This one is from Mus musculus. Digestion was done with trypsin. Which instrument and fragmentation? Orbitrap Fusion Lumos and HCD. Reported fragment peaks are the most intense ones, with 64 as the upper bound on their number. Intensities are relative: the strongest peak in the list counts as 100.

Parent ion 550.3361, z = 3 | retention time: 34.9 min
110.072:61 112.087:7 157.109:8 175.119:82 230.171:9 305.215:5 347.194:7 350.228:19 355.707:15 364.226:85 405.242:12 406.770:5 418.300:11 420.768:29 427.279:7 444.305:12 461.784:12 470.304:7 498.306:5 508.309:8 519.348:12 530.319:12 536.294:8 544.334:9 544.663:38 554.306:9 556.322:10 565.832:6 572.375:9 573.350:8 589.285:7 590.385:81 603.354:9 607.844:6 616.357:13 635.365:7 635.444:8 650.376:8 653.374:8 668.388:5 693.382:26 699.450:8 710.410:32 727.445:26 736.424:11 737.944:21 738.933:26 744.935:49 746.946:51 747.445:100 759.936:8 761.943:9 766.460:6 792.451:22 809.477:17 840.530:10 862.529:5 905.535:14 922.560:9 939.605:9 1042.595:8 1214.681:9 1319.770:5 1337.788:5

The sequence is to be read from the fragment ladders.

Precursor: m/z 550.3361; charge: 3+; neutral mass: 1647.986 Da.

y ions in order from the C-terminus, measured from water plus a proton (19.018):
y1 175.119: +156.101 = R
y3 444.305: +269.186 = possibly L/I + R
y4 573.350: +129.045 = E
y5 710.410: +137.060 = H
y6 809.477: +99.067 = V
y7 922.560: +113.083 = L/I
Whole peptide (MH+) minus the last y ion: 726.43 = residues left unassigned

b series | from N-terminus | start H+ (1.007):
b1 418.300: +417.293 = L/I with the terminal +304.21
b2 519.348: +101.048 = T
b3 590.385: +71.037 = A
b4 727.445: +137.060 = H
b5 840.530: +113.085 = L/I
b6 939.605: +99.075 = V

From these steps alone: [TMTpro]-LTAHLVHE<gap 269.186>R. Mass does not tell L from I, so L stands for either.

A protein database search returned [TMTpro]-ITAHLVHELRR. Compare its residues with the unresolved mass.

269.186 Da is LR, whose residues add up to 269.185.
Its calculated mass is 1647.986 Da, and the precursor gives 1647.986.

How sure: 99%
Marked peaks: 110.072: immonium H; 112.087: immonium R-NH3; 157.109: y1-H2O; 175.119: y1; 305.215: whole tag; 347.194: y5-NH3++; 355.707: y5++; 364.226: b4++; 405.242: y6++; 418.300: b1; 420.768: b5++; 427.279: y3-NH3; 444.305: y3; 461.784: y7++; 470.304: b6++; 519.348: b2; 530.319: y8++; 536.294: HELR internal; 544.334: prec-H2O+++; 544.663: prec-NH3+++; 556.322: y4-NH3; 565.832: y9++; 572.375: b3-H2O; 573.350: y4; 590.385: b3; 603.354: b8++; 607.844: y10-NH3++; 616.357: y10++; 693.382: y5-NH3; 699.450: a4; 710.410: y5; 727.445: b4; 737.944: b10++; 792.451: y6-NH3; 809.477: y6; 840.530: b5; 905.535: y7-NH3; 922.560: y7; 939.605: b6; 1042.595: y8-NH3; 1214.681: y10-NH3